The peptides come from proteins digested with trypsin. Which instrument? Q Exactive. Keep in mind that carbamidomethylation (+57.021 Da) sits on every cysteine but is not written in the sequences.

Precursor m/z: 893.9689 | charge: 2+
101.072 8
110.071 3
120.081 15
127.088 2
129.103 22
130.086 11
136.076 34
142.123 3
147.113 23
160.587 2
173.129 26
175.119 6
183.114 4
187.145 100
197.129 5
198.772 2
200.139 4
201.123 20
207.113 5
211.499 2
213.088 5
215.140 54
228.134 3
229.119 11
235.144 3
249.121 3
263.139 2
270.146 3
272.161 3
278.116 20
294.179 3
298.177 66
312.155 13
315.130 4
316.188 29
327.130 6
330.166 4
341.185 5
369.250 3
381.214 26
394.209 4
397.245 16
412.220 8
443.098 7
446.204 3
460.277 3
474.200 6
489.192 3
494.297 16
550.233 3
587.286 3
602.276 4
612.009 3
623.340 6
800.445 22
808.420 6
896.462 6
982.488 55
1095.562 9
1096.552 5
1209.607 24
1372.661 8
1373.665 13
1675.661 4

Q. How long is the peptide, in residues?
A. 16 residues long.

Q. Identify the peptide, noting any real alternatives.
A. TITVYNISSGQELSFK
Posterior probability: 0.99
Close rivals: none close

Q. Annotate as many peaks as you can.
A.
- immonium Q, 101.072
- immonium F, 120.081
- y1-H2O, 129.103
- y1-NH3, 130.086
- immonium Y, 136.076
- y1, 147.113
- internal-TV-CO, 173.129
- internal-TV-H2O, 183.114
- a2, 187.145
- b2-H2O, 197.129
- internal-NI-CO, 200.139
- internal-TV, 201.123
- b2, 215.140
- internal-NI, 228.134
- internal-VY-CO, 235.144
- internal-VY, 263.139
- internal-YN, 278.116
- y2, 294.179
- b3-H2O, 298.177
- internal-ELS-H2O, 312.155
- internal-GQE, 315.130
- b3, 316.188
- internal-ELS, 330.166
- y3, 381.214
- b4-H2O, 397.245
- y4, 494.297
- y5, 623.340
- y7, 808.420
- y9, 982.488
- y10, 1095.562
- y11, 1209.607
- y12, 1372.661
- y12 M+1, 1373.665

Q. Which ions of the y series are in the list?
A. y1, y2, y3, y4, y5, y7, y9, y10, y11 and y12.

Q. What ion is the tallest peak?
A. The peak at m/z 187.145 is assigned to a2, which represents the first 2 residues (TI), charge 1+, minus CO.